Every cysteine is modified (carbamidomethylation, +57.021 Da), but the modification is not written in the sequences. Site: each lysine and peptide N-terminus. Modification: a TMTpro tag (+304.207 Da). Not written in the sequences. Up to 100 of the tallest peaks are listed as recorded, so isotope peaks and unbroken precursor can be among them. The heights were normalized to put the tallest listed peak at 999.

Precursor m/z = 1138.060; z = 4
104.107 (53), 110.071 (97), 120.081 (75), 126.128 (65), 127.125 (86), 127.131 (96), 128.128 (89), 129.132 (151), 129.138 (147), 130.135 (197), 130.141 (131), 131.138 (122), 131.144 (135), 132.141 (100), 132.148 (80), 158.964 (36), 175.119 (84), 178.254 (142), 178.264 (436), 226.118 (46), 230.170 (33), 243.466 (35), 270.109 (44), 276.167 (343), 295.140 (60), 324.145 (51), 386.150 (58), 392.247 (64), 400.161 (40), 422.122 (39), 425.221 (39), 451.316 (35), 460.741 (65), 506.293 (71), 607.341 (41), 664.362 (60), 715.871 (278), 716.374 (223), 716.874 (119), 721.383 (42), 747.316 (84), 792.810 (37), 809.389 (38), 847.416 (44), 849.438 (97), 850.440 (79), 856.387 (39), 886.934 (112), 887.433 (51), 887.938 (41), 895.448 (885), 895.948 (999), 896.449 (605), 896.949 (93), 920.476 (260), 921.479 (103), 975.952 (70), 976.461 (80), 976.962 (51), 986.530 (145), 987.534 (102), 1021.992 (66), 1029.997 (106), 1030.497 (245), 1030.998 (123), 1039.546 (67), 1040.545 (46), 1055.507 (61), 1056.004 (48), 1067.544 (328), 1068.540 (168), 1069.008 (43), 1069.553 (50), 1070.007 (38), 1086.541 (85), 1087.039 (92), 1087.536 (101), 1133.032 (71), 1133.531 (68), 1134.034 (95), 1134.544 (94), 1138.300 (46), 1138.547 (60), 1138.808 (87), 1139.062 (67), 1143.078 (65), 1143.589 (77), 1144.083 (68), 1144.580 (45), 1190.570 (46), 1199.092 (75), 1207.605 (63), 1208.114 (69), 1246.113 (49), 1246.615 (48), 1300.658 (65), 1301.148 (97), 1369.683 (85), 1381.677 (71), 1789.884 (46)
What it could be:
1. SNTGGQAFPQCVFDHWQILPGDPFDNSSRPSQVVAETR	high, 90%
PTMs: only the fixed ones
Chemical formula: C193[13C]7H299N55[15N]2O63S
Calculated monoisotopic mass: 4548.1841 Da
Bonds covered: 18 of 37
Protein match: Elongation factor 2 (Eef2, P58252)
Protein positions: 802-839
Neutral mass: 4548.211 Da
Residues the ladder does not order: P9-H15, P20-D22, P23-D25, N26-R29, P30-E36
Peak assignments: y16++ 13C at 895.95 | y16++ at 895.45 | y16++ 13C2 at 896.45 | y2+ at 276.17 | b8+ at 1067.54 | y13++ at 715.87 | b7+ at 920.48 | y19++ 13C at 1030.50 | y13++ 13C at 716.37 | reporter at 130.14 | b8+ 13C at 1068.54 | reporter at 129.13 | reporter at 129.14 | y9+ at 986.53 | reporter at 131.14 | reporter at 130.14 | y19++ 13C2 at 1031.00 | reporter at 131.14 | y13++ 13C2 at 716.87 | y16-NH3++ at 886.93 | y19++ at 1030.00 | b7+ 13C at 921.48 | y9+ 13C at 987.53 | y20++ 13C2 at 1087.54 | reporter at 132.14 | imm. H at 110.07 | b6+ at 849.44 | reporter at 127.13 | b17++ 13C2 at 1134.03 | b17++ 13C3 at 1134.54 | y16++ 13C3 at 896.95 | y20++ 13C at 1087.04 | reporter at 128.13 | reporter at 127.13 | y20++ at 1086.54 | internal PQCVFD at 747.32 | y1+ at 175.12 | b15++ 13C at 976.46 | reporter at 132.15 | b6+ 13C at 850.44 | y21++ 13C at 1143.59 | imm. F at 120.08 | b2+ at 506.29 | b17++ at 1133.03 | b15++ at 975.95 | y21++ 13C2 at 1144.08 | b17++ 13C at 1133.53 | a8+ at 1039.55 | y21++ at 1143.08 | reporter at 126.13 | b1+ at 392.25 | b4+ at 664.36 | internal PQC at 386.15 | internal HW at 324.15 | b15++ 13C2 at 976.96 | y16-NH3++ 13C at 887.43 | b8+ 13C2 at 1069.55 | b19++ at 1246.11 | b19++ 13C at 1246.62 | y16+ at 1789.88 | a8+ 13C at 1040.55 | internal PQ at 226.12 | y21++ 13C3 at 1144.58 | internal PGD at 270.11 | b16++ at 1069.01 | b5+ at 721.38 | y16-NH3++ 13C2 at 887.94 | b3+ at 607.34 | internal FDH at 400.16

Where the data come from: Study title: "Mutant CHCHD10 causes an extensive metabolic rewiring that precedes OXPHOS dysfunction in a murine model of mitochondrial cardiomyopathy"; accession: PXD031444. The sample material stems from Mus musculus. Conditions of this sample: material: heart. The proteins had been digested by trypsin. For these measurements the instrument was Orbitrap Fusion Lumos and fragmentation was done by HCD.